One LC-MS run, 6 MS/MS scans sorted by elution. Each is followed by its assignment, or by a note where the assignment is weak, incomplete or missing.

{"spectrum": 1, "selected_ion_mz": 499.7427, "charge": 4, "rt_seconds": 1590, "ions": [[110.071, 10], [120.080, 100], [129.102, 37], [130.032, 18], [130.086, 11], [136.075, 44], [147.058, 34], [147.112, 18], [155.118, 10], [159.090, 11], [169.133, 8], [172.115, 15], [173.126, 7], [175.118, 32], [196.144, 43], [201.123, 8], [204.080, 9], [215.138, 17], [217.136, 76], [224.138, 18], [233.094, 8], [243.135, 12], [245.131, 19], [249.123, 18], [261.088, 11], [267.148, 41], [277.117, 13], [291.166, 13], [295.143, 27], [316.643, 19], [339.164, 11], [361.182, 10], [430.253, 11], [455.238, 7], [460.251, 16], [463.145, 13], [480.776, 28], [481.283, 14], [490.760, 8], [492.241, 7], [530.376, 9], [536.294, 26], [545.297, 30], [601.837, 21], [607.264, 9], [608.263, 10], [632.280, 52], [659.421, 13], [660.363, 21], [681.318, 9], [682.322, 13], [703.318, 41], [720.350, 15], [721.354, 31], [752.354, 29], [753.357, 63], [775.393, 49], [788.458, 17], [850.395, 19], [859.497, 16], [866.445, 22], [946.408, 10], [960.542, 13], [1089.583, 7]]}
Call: MEDSVGC[+71.0371]LETAEEVKRK via the M+1 peak, strong, 90%
Assigned peaks: 129.102 -> y1-18, 130.086 -> y1-17, 147.112 -> y1, 233.094 -> a2, 261.088 -> b2, 430.253 -> y7^2, 463.145 -> b4, 480.776 -> y8^2, 530.376 -> y4, 536.294 -> y9-18^2, 545.297 -> y9^2, 601.837 -> y10^2, 659.421 -> y5, 788.458 -> y6, 859.497 -> y7, 960.542 -> y8, 1089.583 -> y9

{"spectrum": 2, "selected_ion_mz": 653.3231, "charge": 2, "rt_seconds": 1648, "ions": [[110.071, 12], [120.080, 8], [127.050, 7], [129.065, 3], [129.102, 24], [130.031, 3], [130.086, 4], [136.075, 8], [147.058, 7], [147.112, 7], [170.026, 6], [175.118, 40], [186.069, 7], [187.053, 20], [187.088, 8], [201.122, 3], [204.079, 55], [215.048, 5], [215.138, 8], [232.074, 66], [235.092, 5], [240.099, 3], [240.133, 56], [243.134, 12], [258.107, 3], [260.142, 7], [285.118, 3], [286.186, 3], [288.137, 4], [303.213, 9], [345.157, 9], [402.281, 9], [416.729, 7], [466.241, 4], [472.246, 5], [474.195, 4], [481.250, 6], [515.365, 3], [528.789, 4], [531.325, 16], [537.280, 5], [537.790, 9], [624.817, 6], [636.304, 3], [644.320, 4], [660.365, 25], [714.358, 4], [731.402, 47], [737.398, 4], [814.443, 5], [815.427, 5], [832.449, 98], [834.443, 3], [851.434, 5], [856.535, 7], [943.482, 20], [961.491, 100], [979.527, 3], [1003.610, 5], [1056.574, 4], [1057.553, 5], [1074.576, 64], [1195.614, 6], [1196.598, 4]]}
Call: GC[+71.0371]LETAEEVKR, strong, 90%
Assigned peaks: 175.118 -> y1, 204.079 -> a2, 215.138 -> int LE-28, 232.074 -> b2, 243.134 -> int LE, 260.142 -> int C[+71.0371]L-28, 286.186 -> y2-17, 288.137 -> int C[+71.0371]L, 303.213 -> y2, 345.157 -> b3, 402.281 -> y3, 416.729 -> y7^2, 472.246 -> y8-18^2, 474.195 -> b4, 481.250 -> y8^2, 528.789 -> y9-18^2, 531.325 -> y4, 537.790 -> y9^2, 624.817 -> y10^2, 644.320 -> p-18^2, 660.365 -> y5, 731.402 -> y6, 814.443 -> y7-18, 815.427 -> y7-17, 832.449 -> y7, 943.482 -> y8-18, 961.491 -> y8, 1056.574 -> y9-18, 1057.553 -> y9-17, 1074.576 -> y9

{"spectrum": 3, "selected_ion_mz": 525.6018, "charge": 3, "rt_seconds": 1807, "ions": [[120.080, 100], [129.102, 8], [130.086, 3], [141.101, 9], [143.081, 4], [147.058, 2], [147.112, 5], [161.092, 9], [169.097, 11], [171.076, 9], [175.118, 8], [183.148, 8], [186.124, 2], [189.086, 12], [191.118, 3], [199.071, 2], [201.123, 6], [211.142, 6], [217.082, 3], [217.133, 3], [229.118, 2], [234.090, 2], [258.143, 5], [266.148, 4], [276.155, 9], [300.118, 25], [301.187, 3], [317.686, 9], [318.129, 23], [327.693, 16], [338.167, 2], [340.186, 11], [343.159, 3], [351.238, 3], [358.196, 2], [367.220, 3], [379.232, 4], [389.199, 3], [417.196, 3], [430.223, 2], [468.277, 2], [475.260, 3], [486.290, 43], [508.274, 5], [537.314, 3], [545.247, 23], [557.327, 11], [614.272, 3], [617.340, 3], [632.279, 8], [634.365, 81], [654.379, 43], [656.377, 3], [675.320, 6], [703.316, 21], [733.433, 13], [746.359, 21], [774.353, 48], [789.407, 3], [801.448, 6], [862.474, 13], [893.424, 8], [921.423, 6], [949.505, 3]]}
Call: C[+71.0371]RVN[+0.9840]SAAFPAPIEK, strong, 90%
Assigned peaks: 120.080 -> Imm-F, 129.102 -> y1-18, 130.086 -> y1-17, 141.101 -> int PA-28, 143.081 -> int AA, 147.058 -> a1, 147.112 -> y1, 169.097 -> int PA, 183.148 -> int PI-28, 211.142 -> int PI, 258.143 -> y2-18, 266.148 -> int PAP, 276.155 -> y2, 327.693 -> y6^2, 340.186 -> int PIE, 343.159 -> b6-18^2, 379.232 -> int PAPI, 430.223 -> b3, 468.277 -> y4-18, 486.290 -> y4, 508.274 -> int PAPIE, 545.247 -> b4, 557.327 -> y5, 614.272 -> b5-18, 632.279 -> b5, 654.379 -> y6, 675.320 -> a6, 703.316 -> b6, 746.359 -> a7, 774.353 -> b7, 801.448 -> y7, 893.424 -> a8, 921.423 -> b8

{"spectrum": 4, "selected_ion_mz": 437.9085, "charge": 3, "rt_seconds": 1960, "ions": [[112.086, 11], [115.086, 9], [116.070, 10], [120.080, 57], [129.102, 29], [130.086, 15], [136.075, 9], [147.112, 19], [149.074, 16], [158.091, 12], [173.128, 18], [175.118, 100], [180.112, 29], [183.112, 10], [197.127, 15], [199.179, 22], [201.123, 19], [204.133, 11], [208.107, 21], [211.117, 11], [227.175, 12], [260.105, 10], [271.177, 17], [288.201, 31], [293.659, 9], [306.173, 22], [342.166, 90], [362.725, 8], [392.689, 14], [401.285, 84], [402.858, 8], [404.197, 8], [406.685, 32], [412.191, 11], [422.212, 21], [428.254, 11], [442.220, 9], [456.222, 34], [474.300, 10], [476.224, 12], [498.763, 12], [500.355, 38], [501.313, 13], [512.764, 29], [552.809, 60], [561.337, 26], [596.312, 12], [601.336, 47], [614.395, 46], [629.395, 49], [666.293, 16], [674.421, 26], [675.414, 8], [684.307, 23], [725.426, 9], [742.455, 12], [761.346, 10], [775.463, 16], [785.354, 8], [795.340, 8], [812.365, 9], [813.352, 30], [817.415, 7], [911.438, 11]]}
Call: no peptide assigned

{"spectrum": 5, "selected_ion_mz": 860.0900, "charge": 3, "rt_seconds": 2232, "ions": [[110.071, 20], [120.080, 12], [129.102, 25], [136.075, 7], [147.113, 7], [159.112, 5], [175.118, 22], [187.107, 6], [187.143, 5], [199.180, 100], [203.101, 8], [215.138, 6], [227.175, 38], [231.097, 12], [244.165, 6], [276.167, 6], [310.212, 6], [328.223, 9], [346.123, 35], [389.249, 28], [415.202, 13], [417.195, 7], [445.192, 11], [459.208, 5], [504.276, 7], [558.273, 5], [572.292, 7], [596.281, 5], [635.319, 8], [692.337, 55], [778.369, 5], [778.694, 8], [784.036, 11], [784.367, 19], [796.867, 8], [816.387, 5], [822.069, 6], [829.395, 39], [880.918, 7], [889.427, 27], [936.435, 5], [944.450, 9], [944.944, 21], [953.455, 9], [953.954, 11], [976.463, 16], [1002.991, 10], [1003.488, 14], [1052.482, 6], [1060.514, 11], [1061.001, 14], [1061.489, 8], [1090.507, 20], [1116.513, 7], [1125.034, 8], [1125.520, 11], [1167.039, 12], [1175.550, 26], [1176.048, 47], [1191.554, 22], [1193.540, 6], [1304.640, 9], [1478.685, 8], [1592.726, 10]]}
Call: LITEDVQGKNC[+71.0371]LTNFHGMDLTR via the M+2 peak, strong, 90%
Assigned peaks: 110.071 -> Imm-H, 120.080 -> Imm-F, 175.118 -> y1, 187.143 -> int IT-28, 199.180 -> a2, 203.101 -> int TE-28, 215.138 -> int IT, 227.175 -> b2, 231.097 -> int TE, 276.167 -> y2, 310.212 -> b3-18, 328.223 -> b3, 346.123 -> int TED, 389.249 -> y3, 415.202 -> y7^2, 445.192 -> int TEDV, 459.208 -> int ITED, 504.276 -> y4, 572.292 -> b5, 596.281 -> y10^2, 635.319 -> y5, 692.337 -> y6, 784.036 -> y20^3, 784.367 -> y20^3 M+1, 796.867 -> y13^2, 829.395 -> y7, 880.918 -> y15-17^2, 889.427 -> y15^2, 944.450 -> y16-18^2, 944.944 -> y16-17^2, 953.455 -> y16^2, 953.954 -> y16^2 M+1, 976.463 -> y8, 1002.991 -> y17^2, 1003.488 -> y17^2 M+1, 1090.507 -> y9, 1116.513 -> y19-17^2, 1125.034 -> y19^2, 1167.039 -> y20-17^2, 1175.550 -> y20^2, 1176.048 -> y20^2 M+1, 1191.554 -> y10, 1304.640 -> y11, 1478.685 -> y12, 1592.726 -> y13

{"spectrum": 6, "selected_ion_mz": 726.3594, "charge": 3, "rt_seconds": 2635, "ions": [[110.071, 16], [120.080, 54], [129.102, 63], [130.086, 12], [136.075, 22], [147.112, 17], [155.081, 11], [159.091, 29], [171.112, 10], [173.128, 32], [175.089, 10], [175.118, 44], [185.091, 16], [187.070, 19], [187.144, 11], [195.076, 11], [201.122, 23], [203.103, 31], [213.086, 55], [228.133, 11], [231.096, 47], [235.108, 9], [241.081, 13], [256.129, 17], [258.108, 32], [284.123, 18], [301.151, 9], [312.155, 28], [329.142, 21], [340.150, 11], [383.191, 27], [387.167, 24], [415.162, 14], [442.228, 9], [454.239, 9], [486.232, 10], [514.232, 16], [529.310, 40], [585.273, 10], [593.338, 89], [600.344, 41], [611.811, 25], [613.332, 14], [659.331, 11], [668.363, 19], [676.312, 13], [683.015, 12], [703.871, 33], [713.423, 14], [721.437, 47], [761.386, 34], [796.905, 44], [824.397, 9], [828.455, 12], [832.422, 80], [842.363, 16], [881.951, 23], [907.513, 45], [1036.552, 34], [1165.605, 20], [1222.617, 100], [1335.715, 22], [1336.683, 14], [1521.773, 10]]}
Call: MAT[Dehydrated]EVAADALGEEWKGYVVR, weak, 50% / MATE[Dehydrated]VAADALGEEWKGYVVR, very weak, 35%
The fragments leave the site open.
Assigned peaks (best match): 136.075 -> Imm-Y, 155.081 -> int AT[Dehydrated], 159.091 -> Imm-W, 171.112 -> int VA, 175.089 -> a2, 175.118 -> y1, 185.091 -> int T[Dehydrated]E-28, 187.070 -> int AD, 195.076 -> int T[Dehydrated]E-18, 213.086 -> int T[Dehydrated]E, 258.108 -> int AAD, 284.123 -> int AT[Dehydrated]E, 312.155 -> int T[Dehydrated]EV, 329.142 -> int AADA, 383.191 -> int AT[Dehydrated]EV, 387.167 -> a4, 415.162 -> b4, 514.232 -> b5, 585.273 -> b6, 593.338 -> y5, 611.811 -> y10^2, 668.363 -> y11^2, 703.871 -> y12^2, 721.437 -> y6, 761.386 -> y13^2, 796.905 -> y14^2, 832.422 -> y15^2, 842.363 -> b9, 881.951 -> y16^2, 907.513 -> y7, 1036.552 -> y8, 1165.605 -> y9, 1222.617 -> y10, 1335.715 -> y11, 1521.773 -> y13

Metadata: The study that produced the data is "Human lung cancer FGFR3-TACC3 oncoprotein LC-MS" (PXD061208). Organism of origin: Homo sapiens. Experimental condition: strain: A549; material: cell lysate immunoprecipitate; genotype: FGFR3 overexpression; extract: anti-FLAG immunoprecipitation. The digest was prepared with trypsin. Data were collected with HCD fragmentation on Orbitrap Exploris 480.